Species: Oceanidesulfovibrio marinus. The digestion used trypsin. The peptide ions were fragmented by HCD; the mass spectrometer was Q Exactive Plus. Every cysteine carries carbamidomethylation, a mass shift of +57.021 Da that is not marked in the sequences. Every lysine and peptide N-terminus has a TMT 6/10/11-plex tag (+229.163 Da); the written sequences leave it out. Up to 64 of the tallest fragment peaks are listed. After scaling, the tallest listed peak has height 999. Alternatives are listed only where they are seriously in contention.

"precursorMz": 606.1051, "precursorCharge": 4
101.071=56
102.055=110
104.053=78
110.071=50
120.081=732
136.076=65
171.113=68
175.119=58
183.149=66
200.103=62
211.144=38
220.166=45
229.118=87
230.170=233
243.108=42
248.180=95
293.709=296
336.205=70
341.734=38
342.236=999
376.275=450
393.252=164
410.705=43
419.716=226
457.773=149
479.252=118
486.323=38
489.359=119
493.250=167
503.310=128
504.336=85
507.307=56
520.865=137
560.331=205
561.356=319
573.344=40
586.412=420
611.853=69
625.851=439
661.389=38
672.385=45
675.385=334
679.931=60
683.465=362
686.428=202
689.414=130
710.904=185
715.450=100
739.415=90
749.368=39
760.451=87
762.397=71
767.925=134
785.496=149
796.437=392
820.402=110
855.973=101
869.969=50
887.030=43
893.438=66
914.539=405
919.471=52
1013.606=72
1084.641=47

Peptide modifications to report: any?
Modifications to report: none.

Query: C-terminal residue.
Lysine (K).

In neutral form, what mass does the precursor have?
2420.391 Da. Working: subtract the proton mass 1.00728 from the m/z, then multiply by 4.

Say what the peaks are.
376.275 → y1+
489.359 → y2+
586.412 → y3+
293.709 → y3++
683.465 → y4+
342.236 → y4++
503.310 → b5++
560.331 → b6++
625.851 → b7++
675.385 → b8++
710.904 → b9++
739.415 → b10++
767.925 → b11++
796.437 → b12++
869.969 → b13++
171.113 → int. VA
183.149 → int. PI-CO
211.144 → int. PI
243.108 → int. AGGG
104.053 → imm M
120.081 → imm F
230.170 → whole tag

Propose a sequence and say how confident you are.
KGFVDNMVAGGGFPPIK
Probability correct: 99%

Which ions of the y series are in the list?
y1, y2, y3 and y4.

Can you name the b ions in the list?
b5, b6, b7, b8, b9, b10, b11, b12 and b13.